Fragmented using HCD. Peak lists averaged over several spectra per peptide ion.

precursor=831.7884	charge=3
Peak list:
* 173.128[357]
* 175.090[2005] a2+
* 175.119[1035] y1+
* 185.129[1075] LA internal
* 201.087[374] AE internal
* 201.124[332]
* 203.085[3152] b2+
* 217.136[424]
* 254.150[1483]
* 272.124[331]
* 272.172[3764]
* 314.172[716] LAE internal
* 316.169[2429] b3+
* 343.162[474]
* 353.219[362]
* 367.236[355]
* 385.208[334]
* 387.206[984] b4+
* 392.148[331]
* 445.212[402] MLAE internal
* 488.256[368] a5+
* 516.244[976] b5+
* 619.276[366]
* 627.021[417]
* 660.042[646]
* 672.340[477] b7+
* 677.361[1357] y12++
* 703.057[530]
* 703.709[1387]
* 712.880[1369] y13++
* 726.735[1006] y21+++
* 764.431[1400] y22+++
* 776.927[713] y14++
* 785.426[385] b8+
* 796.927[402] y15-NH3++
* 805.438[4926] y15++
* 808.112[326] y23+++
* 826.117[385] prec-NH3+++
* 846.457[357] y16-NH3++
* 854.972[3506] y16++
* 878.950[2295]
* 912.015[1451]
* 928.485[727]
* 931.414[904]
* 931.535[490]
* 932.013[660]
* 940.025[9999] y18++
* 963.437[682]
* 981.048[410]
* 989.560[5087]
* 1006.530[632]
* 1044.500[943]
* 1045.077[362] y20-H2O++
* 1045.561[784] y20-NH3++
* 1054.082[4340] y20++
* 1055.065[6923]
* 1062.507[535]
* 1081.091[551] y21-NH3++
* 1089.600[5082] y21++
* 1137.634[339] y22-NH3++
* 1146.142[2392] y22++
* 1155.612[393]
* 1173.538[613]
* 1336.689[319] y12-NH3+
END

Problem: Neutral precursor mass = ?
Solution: 2492.343 Da, from (m/z − 1.00728) × 3.

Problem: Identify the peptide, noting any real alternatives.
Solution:
1. AMLAEVGLVGKAPGRYNLHLGGNR (confidence 0.99)